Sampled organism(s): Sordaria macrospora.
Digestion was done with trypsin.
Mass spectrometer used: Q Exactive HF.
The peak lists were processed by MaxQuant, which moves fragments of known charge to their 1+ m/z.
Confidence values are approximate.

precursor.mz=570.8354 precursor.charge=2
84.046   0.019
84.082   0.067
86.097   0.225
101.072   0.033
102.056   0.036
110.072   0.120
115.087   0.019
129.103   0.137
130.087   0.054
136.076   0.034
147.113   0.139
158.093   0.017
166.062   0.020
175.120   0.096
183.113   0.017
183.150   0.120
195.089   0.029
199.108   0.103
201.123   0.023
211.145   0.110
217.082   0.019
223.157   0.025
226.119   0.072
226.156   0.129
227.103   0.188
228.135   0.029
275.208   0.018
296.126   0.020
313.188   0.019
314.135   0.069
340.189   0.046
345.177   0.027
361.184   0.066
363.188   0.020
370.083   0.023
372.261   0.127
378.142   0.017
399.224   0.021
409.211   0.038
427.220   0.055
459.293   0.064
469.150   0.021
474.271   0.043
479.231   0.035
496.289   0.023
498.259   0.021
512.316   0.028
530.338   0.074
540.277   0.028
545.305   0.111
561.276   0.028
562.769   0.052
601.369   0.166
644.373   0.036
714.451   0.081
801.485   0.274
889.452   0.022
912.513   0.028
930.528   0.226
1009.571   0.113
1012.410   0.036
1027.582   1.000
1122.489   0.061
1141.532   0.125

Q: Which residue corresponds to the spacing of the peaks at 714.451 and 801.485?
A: Difference 87.034, in line with serine (S) (residue mass 87.032).

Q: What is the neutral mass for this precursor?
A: Evaluating 2 × (m/z − 1.00728) gives 1139.656 Da.

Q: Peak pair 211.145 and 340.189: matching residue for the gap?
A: A residue mass of 129.043, that of glutamate (E), matches the observed gap of 129.044.

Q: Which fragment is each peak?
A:
  84.046 imm. E-H2O
  84.082 imm. K-NH3
  86.097 imm. L/I
  102.056 imm. E
  129.103 y1-H2O
  130.087 y1-NH3
  147.113 y1
  183.113 int(SL-H2O)
  183.150 a2
  199.108 int(PE-CO)
  201.123 int(SL)
  211.145 b2
  217.082 int(ES)
  226.156 int(PK)
  227.103 int(PE)
  275.208 y2
  296.126 int(PES-H2O)
  313.188 int(SPK)
  314.135 int(PES)
  340.189 b3
  372.261 y3
  399.224 a4
  409.211 b4-H2O
  427.220 b4
  459.293 y4
  498.259 int(PESLA)
  512.316 y5-H2O
  601.369 y6
  714.451 y7
  801.485 y8
  912.513 y9-H2O
  930.528 y9
  1009.571 y10-H2O
  1027.582 y10

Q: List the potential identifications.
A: LPESLAASPKK
Match confidence: 99%